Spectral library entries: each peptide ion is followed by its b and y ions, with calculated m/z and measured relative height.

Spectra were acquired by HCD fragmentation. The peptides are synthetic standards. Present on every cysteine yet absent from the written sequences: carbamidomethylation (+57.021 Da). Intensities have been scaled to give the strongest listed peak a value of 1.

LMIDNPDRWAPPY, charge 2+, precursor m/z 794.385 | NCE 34
182.08=0.020 = y1; 245.13=0.130 = b2; 279.13=0.710 = y2; 376.19=1.000 = y3; 473.24=0.010 = b4; 789.40=0.030 = y6
955.47=0.080 = b8; 1001.48=0.100 = y8; 1115.53=0.060 = y9; 1141.55=0.070 = b9; 1212.58=0.300 = b10; 1230.55=0.060 = y10
1343.64=0.040 = y11

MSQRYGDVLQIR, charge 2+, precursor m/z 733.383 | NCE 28
175.12=0.390 = y1; 219.08=0.020 = b2; 288.20=0.060 = y2; 416.26=0.020 = y3; 503.24=0.130 = b4; 529.35=0.090 = y4
589.78=0.040 = b10^2+; 624.35=0.030 = y10^2+; 628.41=0.990 = y5; 800.46=0.130 = y7; 838.35=1.000 = b7; 937.42=0.110 = b8
963.53=0.250 = y8; 1050.50=0.100 = b9; 1178.56=0.150 = b10; 1291.65=0.180 = b11

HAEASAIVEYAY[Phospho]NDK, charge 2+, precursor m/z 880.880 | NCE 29
147.11=0.200 = y1; 209.10=1.000 = b2; 338.15=0.410 = b3; 409.18=0.640 = b4; 567.25=0.170 = b6; 619.21=0.210 = y4
680.34=0.470 = b7; 690.25=0.180 = y5; 779.40=0.440 = b8; 853.31=0.510 = y6; 908.45=0.490 = b9; 982.36=0.440 = y7
1071.51=0.160 = b10; 1081.42=0.610 = y8; 1142.55=0.160 = b11; 1194.51=0.540 = y9; 1352.58=0.430 = y11; 1423.61=0.170 = y12
1552.66=0.450 = y13

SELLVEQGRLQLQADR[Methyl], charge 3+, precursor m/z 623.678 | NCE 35
189.13=0.290 = y1; 217.08=0.620 = b2; 304.16=0.010 = y2; 330.17=0.370 = b3; 375.20=0.040 = y3; 443.25=0.060 = b4
503.26=0.050 = y4; 507.30=0.020 = y8^2+; 535.81=0.130 = y9^2+; 599.84=0.310 = y10^2+; 616.34=0.070 = y5; 664.36=0.710 = y11^2+
713.89=1.000 = y12^2+; 744.40=0.050 = y6; 770.43=0.700 = y13^2+; 826.98=0.420 = y14^2+; 857.48=0.050 = y7; 1012.54=0.010 = b9

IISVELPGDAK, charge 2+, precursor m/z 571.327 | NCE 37
147.11=0.040 = y1; 218.15=0.100 = y2; 227.18=0.180 = b2; 314.21=0.050 = b3; 333.18=0.060 = y3; 390.20=0.050 = y4
487.25=1.000 = y5; 600.34=0.150 = y6; 729.38=0.090 = y7; 828.45=0.040 = y8; 915.48=0.180 = y9; 1028.56=0.010 = y10

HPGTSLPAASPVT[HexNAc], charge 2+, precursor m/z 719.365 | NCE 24
235.12=0.050 = b2; 460.24=0.040 = b10^2+; 508.76=0.310 = b11^2+; 558.30=0.460 = b12^2+; 593.30=0.360 = b6; 761.39=0.090 = b8
832.43=0.410 = b9; 919.46=1.000 = b10; 1115.58=0.250 = b12

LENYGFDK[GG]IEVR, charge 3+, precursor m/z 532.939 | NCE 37
175.12=0.500 = y1; 243.13=0.490 = b2; 274.19=0.870 = y2; 357.18=0.110 = b3; 379.73=0.040 = y5^2+; 403.23=0.880 = y3
437.24=0.050 = y6^2+; 510.78=0.080 = y7^2+; 516.31=1.000 = y4; 539.29=0.040 = y8^2+; 620.82=0.120 = y9^2+; 758.45=0.430 = y5
839.36=0.020 = b7; 873.48=0.590 = y6; 1020.55=0.370 = y7; 1077.57=0.920 = y8; 1240.63=0.100 = y9

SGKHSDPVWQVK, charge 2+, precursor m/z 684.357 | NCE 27
147.11=0.290 = y1; 246.18=0.300 = y2; 273.16=0.230 = b3; 374.24=0.070 = y3; 497.25=0.180 = b5; 497.74=0.070 = b9^2+
548.28=0.900 = y9^2+; 560.32=0.210 = y4; 561.77=0.310 = b10^2+; 611.30=0.370 = b11^2+; 612.27=0.680 = b6; 756.44=1.000 = y6
808.39=0.180 = b8; 871.47=0.250 = y7; 958.50=0.610 = y8; 994.47=0.170 = b9; 1095.56=0.420 = y9; 1122.53=0.250 = b10
1221.60=0.070 = b11

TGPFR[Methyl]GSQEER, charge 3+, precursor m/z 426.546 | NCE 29
159.08=0.140 = b2; 175.12=0.080 = y1; 304.16=0.180 = y2; 433.20=0.070 = y3; 438.22=0.070 = y7^2+; 511.75=0.430 = y8^2+
552.26=0.030 = b10^2+; 560.28=1.000 = y9^2+; 561.26=0.060 = y4; 588.79=0.780 = y10^2+; 648.29=0.010 = y5; 705.32=0.070 = y6